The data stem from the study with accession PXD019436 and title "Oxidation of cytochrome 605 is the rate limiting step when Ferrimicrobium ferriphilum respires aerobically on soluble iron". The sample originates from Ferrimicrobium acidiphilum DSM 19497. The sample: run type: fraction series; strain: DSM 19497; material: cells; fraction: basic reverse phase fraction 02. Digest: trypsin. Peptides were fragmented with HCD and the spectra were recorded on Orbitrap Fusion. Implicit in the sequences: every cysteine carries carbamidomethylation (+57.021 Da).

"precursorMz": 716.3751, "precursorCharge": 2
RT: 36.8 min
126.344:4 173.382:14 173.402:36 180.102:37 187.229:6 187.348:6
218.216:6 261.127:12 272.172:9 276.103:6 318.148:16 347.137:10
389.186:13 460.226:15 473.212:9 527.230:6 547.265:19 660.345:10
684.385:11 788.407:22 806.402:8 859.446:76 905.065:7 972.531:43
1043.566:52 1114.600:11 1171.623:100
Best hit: IM[Oxidation]GAAIAQLGW[Dioxidation]PR
Conf.: 90%
PTMs: oxidation on M2 and dioxidation on W11; Chemical formula: C63H102N18O18S; Monoisotopic mass: 1430.7340 Da; Precursor mass error: +1.1 ppm; Matched intensity: 75%; Cleavages seen: 9 of 12; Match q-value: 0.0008; From protein: L-glyceraldehyde 3-phosphate reductase (gpr1, A0A0D8FWV0); Residues: 62-74; Precursor neutral mass: 1430.736 Da; Order not fixed by the main ion series: I1-M2, G10-W11, P12-R13
Ions assigned: 261.127 [b2], 272.172 [y2], 276.103 [internal M[Oxidation]GA], 318.148 [b3], 347.137 [internal M[Oxidation]GAA], 389.186 [b4], 460.226 [b5], 473.212 [y3-NH3], 547.265 [y4], 660.345 [y5], 788.407 [y6], 859.446 [y7], 972.531 [y8], 1043.566 [y9], 1114.600 [y10], 1171.623 [y11]